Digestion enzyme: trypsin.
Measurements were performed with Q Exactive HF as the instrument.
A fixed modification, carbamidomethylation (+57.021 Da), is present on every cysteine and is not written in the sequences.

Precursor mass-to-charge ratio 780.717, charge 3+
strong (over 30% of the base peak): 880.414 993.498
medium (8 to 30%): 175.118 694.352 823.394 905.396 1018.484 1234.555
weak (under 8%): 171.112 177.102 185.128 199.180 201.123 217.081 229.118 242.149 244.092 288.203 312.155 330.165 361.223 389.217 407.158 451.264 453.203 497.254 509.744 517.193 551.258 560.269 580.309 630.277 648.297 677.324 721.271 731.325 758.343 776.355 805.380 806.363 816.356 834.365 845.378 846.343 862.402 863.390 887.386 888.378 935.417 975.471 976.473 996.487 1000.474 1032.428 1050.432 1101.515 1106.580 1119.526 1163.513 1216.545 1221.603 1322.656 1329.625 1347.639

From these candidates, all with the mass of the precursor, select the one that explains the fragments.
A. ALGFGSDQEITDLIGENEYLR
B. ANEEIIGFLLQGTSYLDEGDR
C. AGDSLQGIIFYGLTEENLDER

Select A (ALGFGSDQEITDLIGENEYLR). Matched b and y fragment ions: 23 for A, 2 for B and 2 for C.

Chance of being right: 0.99
Marked peaks:
- y7, 880.414
- y8, 993.498
- b12, 1234.555
- b9, 905.396
- y5, 694.352
- y6, 823.394
- y1, 175.118
- b10, 1018.484
- y3, 451.264
- y7-NH3, 863.390
- b2, 185.128
- y11, 1322.656
- y10, 1221.603
- y9, 1106.580
- TD internal, 217.081
- b9-H2O, 887.386
- b13, 1347.639
- b12-H2O, 1216.545
- b3, 242.149
- y4, 580.309
- b8, 776.355
- y2, 288.203
- y7-H2O, 862.402
- ITD internal, 330.165
- b10-H2O, 1000.474
- DL-CO internal, 201.123
- b9-NH3, 888.378
- a4, 361.223
- y17^2, 976.473
- b8-H2O, 758.343
- y6-NH3, 806.363
- DQ internal, 244.092
- y8^2, 497.254
- b13-H2O, 1329.625
- b11-H2O, 1101.515
- y5-NH3, 677.324
- b7, 648.297
- y6-H2O, 805.380
- ITD-H2O internal, 312.155
- NEY internal, 407.158
- b11, 1119.526
- DL internal, 229.118
- b4, 389.217
- LG internal, 171.112